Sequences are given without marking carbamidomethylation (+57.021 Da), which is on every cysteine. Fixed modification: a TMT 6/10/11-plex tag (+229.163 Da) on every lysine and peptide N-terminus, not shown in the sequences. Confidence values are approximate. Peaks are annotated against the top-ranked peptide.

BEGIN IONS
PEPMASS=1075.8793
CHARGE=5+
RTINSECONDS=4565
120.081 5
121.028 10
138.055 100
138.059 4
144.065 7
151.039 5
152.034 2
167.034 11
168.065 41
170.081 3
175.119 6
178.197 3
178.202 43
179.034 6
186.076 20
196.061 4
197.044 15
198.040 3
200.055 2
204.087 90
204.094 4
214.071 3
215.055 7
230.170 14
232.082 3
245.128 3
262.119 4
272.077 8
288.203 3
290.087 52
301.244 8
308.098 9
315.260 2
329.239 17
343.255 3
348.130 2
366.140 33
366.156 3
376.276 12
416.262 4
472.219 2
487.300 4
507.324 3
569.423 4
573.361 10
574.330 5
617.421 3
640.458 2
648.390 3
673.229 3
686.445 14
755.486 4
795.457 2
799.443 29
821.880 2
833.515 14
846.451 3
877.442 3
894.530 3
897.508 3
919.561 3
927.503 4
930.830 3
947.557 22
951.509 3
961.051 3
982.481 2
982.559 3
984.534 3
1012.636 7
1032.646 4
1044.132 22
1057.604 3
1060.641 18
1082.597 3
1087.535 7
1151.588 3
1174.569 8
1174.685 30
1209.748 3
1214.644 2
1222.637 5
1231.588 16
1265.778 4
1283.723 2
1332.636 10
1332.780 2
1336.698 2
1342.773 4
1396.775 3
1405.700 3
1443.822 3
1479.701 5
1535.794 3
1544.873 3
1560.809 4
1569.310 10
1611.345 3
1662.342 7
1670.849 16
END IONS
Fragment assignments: 175.119 = y1 +R; 288.203 = y2 +L; 416.262 = y3 +Q; 487.300 = y4 +A; 574.330 = y5 +S; 799.443 = y7 +PQ; 927.503 = y8 +Q; 1087.535 = y9 +C; 1174.569 = y10 +S; 1231.588 = y11 +G; 1332.636 = y12 +T; 1479.701 = y13 +F; 329.239 = b1 +V; 573.361 = b3 +PF; 686.445 = b4 +I; 833.515 = b5 +F; 947.557 = b6 +N; 1060.641 = b7 +I; 1174.685 = b8 +N; 1342.773 = b10 +PA; 1443.822 = b11 +T; 1544.873 = b12 +T; 301.244 = a1; 919.561 = a6; 1032.646 = a7; 138.055 = HexNAc fragment; 144.065 = HexNAc fragment; 168.065 = HexNAc-2H2O; 186.076 = HexNAc-H2O; 204.087 = HexNAc; 290.087 = NeuGc-H2O; 308.098 = NeuGc; 366.140 = HexHexNAc; 1569.310 = Y0++; 1670.849 = Y1++; 245.128 = PF internal; 262.119 = FN internal; 120.081 = imm F; 230.170 = whole tag
Peptide: VPFIFNINPATTN(HexNAc4Hex5NeuGc2)FTGSCQPQSAQLR at M+1, probability 0.90
Mods: an N-glycan of composition HexNAc4Hex5NeuGc2 on N13
Molecular formula: C221[13C]4H354N43[15N]O104S
Calculated monoisotopic mass: 5373.3590 Da
Backbone bonds with an ion: 22 of 25
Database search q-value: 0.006
Taxon: Mus musculus
Neutral mass: 5374.360 Da (M+1 peak)
Order not shown by the fragments: P2-F3, P9-A10, P20-Q21

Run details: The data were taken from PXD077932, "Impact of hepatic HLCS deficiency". The biological material was derived from Mus musculus. Study of how liver-specific loss of the biotin ligase Hlcs, which removes all biotin-dependent carboxylation, changes the liver proteome. Livers of 24 h fasted Hlcs floxed mice injected with eGFP (control) or iCre virus were pooled in one TMT 10-plex set and fractionated into 24 fractions. Conditions of this sample: run type: fraction series; material: liver; genotype: Hlcs floxed; time: 24 h fasted; tmt mix: eGFP-injected control and iCre-injected Hlcs liver knockout; fraction: 12. Digestion was done with trypsin. Precursors were fragmented using HCD; instrument: Orbitrap Fusion Lumos.